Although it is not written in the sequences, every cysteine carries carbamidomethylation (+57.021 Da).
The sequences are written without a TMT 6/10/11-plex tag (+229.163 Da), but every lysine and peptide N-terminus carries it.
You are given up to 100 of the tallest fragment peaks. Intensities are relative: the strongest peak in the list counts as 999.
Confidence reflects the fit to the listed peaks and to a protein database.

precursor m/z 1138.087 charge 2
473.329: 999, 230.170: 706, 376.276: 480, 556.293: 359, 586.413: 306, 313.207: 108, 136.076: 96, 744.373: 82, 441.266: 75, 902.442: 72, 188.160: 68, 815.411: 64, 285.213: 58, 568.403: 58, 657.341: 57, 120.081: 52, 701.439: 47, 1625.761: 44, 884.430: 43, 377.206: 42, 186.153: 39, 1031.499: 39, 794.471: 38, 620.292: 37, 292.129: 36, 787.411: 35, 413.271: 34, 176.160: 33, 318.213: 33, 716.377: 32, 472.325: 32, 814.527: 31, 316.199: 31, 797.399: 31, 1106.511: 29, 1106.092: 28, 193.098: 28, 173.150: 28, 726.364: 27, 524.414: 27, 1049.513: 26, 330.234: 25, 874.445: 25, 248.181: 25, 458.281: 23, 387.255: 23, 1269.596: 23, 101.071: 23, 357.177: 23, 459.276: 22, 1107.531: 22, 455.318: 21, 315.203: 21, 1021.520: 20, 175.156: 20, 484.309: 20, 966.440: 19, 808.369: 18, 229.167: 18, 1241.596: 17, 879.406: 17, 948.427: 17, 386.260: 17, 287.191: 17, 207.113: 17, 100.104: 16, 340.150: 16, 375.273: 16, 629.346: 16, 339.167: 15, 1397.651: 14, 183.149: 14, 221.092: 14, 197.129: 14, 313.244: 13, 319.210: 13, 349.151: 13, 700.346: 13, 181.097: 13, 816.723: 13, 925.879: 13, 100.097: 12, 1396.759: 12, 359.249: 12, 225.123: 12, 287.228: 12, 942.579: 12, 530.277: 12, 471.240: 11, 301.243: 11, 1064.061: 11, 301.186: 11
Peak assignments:
y1 +K 376.276
y2 +P 473.329
y3 +L 586.413
y4 +D 701.439
y5 +L 814.527
y6 +Q 942.579
y10 1396.759
b1 +M[+15.9949] 377.206
b3 +QD 620.292
b5 +TS 808.369
b6 +A 879.406
b7 +S 966.440
y1-NH3 359.249
y2-H2O 455.318
y3-H2O 568.403
b2-CH4SO 441.266
b3-CH4SO 556.293
b4-CH4SO 657.341
b5-CH4SO 744.373
b6-CH4SO 815.411
b7-CH4SO 902.442
b7-H2O 948.427
b8-CH4SO 1049.513
b10-CH4SO 1269.596
b11-CH4SO 1397.651
b13-CH4SO 1625.761
precursor-CH4SO²⁺ 1106.092
int. GY-CO 193.098
int. GY 221.092
int. YQ 292.129
int. GYQ 349.151
int. QLD 357.177
Q immonium 101.071
F immonium 120.081
Y immonium 136.076
tag ion 230.170
Sequences that fit:
1. M[+15.9949]QDTSASFGYQLDLPK (confidence 0.99)
PTMs: oxidation on M1 | Intensity explained: 74% | Bond coverage: 11 of 15 | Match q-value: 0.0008 | Order taken from the database: Q2-D3, T4-S5, F8-Y10

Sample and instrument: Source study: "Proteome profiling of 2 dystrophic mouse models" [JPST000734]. Taxon: Mus musculus. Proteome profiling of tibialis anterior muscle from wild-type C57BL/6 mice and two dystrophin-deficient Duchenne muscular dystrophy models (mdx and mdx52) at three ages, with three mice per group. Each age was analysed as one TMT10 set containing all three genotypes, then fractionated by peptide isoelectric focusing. Protease used: trypsin. The instrument was Q Exactive, and the fragmentation method was HCD.